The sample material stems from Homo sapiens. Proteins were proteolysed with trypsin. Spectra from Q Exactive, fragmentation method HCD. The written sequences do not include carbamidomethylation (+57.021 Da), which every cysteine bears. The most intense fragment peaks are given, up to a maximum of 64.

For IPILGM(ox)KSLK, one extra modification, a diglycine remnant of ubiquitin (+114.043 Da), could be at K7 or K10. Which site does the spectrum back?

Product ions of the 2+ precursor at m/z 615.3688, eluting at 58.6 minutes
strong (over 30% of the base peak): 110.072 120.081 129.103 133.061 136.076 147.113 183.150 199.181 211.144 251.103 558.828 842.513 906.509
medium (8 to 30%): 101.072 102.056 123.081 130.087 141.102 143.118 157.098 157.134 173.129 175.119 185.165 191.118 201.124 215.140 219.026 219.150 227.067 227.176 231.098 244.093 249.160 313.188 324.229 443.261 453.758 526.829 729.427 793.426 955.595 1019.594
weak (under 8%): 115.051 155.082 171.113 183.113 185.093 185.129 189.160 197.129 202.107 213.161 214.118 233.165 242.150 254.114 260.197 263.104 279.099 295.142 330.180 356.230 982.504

With the modification on K7 there is a fit to y1 at 147.113 and y2 at 260.197; with it on K10 there is not. So it is K7: IPILGM(ox)K(gg)SLK.

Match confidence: 0.99
Explained peaks: 129.103 y1-H2O, 130.087 y1-NH3, 147.113 y1, 183.150 a2, 211.144 b2, 260.197 y2, 324.229 b3, 443.261 internal K(gg)SL, 453.758 y7^2, 526.829 y9-CH4SO^2, 558.828 y9^2, 729.427 y6-CH4SO, 793.426 y6, 842.513 y7-CH4SO, 906.509 y7, 955.595 y8-CH4SO, 1019.594 y8